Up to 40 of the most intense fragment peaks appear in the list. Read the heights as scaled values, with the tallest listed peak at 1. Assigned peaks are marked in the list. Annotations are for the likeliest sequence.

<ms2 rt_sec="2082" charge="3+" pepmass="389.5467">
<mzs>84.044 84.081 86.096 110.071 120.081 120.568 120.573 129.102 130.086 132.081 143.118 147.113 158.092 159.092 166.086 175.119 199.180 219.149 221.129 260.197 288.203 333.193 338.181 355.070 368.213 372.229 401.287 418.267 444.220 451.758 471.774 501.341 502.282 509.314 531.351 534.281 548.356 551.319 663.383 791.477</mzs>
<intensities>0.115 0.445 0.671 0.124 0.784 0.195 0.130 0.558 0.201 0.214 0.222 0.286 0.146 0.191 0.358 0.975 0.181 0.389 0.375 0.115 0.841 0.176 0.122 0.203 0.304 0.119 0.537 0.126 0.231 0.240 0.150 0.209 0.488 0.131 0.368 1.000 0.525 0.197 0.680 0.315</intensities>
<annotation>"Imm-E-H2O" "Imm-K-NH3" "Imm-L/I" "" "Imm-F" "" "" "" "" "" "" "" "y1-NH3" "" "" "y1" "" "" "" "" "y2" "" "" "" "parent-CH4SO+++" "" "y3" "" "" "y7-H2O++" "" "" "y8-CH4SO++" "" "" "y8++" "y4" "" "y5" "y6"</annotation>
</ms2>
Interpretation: VM(+15.99)EKDFLLR - 99%
Modifications: oxidation on M2
Calculated mass: 1165.6165 Da
Precursor mass error: +1.5 ppm
Backbone bonds with an ion: 7 of 8
Taxon: Caenorhabditis elegans
Residues the ladder does not order: M2-E3

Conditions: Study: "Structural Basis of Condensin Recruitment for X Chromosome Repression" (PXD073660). Species of origin: Caenorhabditis elegans. Recorded for this sample: treatment: BS3 cross-linking; dose: 0.5 mM BS3; extract: in-gel trypsin digest of cross-linked bands. Cleavage enzyme: trypsin. Acquisition was done on Orbitrap Ascend.